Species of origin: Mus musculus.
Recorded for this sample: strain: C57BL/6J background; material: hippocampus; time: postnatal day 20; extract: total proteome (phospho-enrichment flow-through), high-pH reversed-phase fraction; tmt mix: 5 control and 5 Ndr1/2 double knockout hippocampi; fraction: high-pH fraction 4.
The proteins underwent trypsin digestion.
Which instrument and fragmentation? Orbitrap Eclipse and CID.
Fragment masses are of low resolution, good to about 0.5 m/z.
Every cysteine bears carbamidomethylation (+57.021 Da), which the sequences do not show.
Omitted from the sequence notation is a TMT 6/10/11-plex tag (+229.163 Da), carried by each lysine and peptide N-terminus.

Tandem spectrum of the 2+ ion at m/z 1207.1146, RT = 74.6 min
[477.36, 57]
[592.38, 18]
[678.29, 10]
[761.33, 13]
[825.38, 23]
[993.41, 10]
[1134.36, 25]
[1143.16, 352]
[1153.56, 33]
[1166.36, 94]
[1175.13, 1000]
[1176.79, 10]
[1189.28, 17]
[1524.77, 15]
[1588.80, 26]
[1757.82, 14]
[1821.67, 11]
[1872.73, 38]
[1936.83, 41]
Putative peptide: GGYGGGM[Oxidation]PANVQM[Oxidation]QLVDTK
Est. probability: 0.90
Chemical formula: C97[13C]8H171N25[15N]2O33S2
Theoretical neutral mass: 2412.2183 Da
Precursor mass error: -1.5 ppm
Protein: CDC42 small effector protein 2 (Cdc42se2, Q8BGH7)
Order not shown by the fragments: G1-G6, P8-A9, N10-V16, T18-K19
Assignments:
[477.36, 57] = y2+
[592.38, 18] = y3+
[678.29, 10] = b6+
[761.33, 13] = ?
[825.38, 23] = b7+
[993.41, 10] = b9+
[1134.36, 25] = ?
[1143.16, 352] = ?
[1153.56, 33] = ?
[1166.36, 94] = ?
[1175.13, 1000] = ?
[1176.79, 10] = ?
[1189.28, 17] = ?
[1524.77, 15] = ?
[1588.80, 26] = y12+
[1757.82, 14] = ?
[1821.67, 11] = ?
[1872.73, 38] = ?
[1936.83, 41] = b17+